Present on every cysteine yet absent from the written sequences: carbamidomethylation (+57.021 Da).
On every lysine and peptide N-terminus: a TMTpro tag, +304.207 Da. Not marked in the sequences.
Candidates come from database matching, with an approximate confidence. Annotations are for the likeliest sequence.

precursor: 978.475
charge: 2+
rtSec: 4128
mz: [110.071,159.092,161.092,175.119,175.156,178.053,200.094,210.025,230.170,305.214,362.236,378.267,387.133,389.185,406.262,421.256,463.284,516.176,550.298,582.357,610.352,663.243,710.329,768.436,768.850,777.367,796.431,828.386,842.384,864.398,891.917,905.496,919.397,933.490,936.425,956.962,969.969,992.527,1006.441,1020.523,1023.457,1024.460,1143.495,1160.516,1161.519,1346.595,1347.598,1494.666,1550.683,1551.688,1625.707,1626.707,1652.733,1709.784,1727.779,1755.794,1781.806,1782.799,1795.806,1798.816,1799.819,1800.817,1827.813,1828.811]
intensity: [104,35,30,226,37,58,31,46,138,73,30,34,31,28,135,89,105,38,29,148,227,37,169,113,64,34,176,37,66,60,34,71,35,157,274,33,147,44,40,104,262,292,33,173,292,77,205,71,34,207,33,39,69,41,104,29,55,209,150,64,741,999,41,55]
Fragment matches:
- y1 +R, 175.12
- y3 +FV, 421.26
- y4 +E, 550.30
- y5 +C, 710.33
- y7 +PE, 936.43
- y8 +S, 1023.46
- y9 +H, 1160.52
- y10 +W, 1346.60
- y12 +GF, 1550.68
- b1 +T, 406.26
- b2 +G, 463.28
- b3 +F, 610.35
- b4 +W, 796.43
- b5 +H, 933.49
- b6 +S, 1020.52
- y7-NH3, 919.40
- y9-NH3, 1143.50
- a1, 378.27
- a3, 582.36
- a4, 768.44
- a5, 905.50
- a6, 992.53
- prec-NH3²⁺, 969.97
- int PEC, 387.13
- int PECE, 516.18
- int PECEF, 663.24
- imm H, 110.07
- imm W, 159.09
- cleaved tag, 305.21
- y8 iso1, 1024.46
Peptide matches:
  TGFWHSPECEFVR (confidence 99%)
PTMs: only the fixed ones
Matched intensity: 45%
Bonds covered: 10 of 12
Organism: Mus musculus
Peptide ends: one end was not made by the enzyme
Order not fixed by the main ion series: P7-E8, F11-V12

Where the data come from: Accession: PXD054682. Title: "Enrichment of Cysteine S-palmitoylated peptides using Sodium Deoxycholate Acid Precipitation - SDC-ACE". Species listed for the study: Acyrthosiphon pisum and Mus musculus. Sample details: material: tissue membrane protein fraction (pooled TMT mix of six tissues); tmt channels: kidney, heart, brain, liver, brown adipose tissue, white adipose tissue (2 replicates each), tissue mixture; extract: SDC-ACE enriched de-palmitoylated peptides; method: TMTpro labelling, high pH RP fractionation, Orbitrap Exploris 480, HCD; fraction: high pH fraction 04. Enzymatic digestion was performed using trypsin. The fragmentation method was HCD.